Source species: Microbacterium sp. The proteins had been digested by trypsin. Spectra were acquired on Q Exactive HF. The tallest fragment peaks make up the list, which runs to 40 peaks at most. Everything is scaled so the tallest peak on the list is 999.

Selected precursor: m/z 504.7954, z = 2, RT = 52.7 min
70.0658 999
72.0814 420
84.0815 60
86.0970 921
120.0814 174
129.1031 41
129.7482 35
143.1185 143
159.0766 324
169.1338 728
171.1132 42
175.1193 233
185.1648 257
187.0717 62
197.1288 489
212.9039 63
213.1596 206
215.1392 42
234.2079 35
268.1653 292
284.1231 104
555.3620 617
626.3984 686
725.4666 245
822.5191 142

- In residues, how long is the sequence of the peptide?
  Peptide length = 10 residues.

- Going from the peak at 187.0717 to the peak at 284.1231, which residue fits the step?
  Gap: 97.0514 | Match: proline (P) | Residue mass: 97.0528

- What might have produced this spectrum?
  DAPVAPLGIR
Confidence: near certain

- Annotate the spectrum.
  imm P at 70.0658, imm L/I at 86.0970, PV-CO internal at 169.1338, y6 at 626.3984, y5 at 555.3620, PV internal at 197.1288, imm V at 72.0814, a2 at 159.0766, APV internal at 268.1653, y7 at 725.4666, y1 at 175.1193, VA-CO internal at 143.1185, y8 at 822.5191, b3 at 284.1231, b2 at 187.0717, VA internal at 171.1132